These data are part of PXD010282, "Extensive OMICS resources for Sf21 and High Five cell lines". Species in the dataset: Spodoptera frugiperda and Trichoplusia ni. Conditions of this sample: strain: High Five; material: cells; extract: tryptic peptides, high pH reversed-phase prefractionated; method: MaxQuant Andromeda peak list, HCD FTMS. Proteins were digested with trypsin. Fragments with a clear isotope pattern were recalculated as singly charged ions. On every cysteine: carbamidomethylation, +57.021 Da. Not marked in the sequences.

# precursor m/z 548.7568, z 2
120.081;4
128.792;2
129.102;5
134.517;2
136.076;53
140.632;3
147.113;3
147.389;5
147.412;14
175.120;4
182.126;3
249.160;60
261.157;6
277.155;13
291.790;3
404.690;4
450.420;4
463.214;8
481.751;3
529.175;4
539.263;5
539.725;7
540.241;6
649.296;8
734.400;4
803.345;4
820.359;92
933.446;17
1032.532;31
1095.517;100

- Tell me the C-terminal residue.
  Lysine, written K.

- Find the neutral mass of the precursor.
  1095.499 Da, obtained as 2 × (m/z − 1.00728).

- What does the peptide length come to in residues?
  9 residues in total.

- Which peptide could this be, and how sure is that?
  YLGNWSDNK (prob. 99%)

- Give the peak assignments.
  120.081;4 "?"
128.792;2 "?"
129.102;5 "y1-H2O"
134.517;2 "?"
136.076;53 "imm(Y)"
140.632;3 "?"
147.113;3 "y1"
147.389;5 "?"
147.412;14 "?"
175.120;4 "?"
182.126;3 "?"
249.160;60 "a2"
261.157;6 "y2"
277.155;13 "b2"
291.790;3 "?"
404.690;4 "?"
450.420;4 "?"
463.214;8 "y4"
481.751;3 "?"
529.175;4 "?"
539.263;5 "?"
539.725;7 "?"
540.241;6 "prec-NH3++"
649.296;8 "y5"
734.400;4 "?"
803.345;4 "?"
820.359;92 "y7"
933.446;17 "y8"
1032.532;31 "?"
1095.517;100 "?"

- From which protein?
  Alsin (LOC118281855, A0A9R0DRZ3, Spodoptera frugiperda), residues 1104 to 1112 (other genes whose proteins hold it: 2).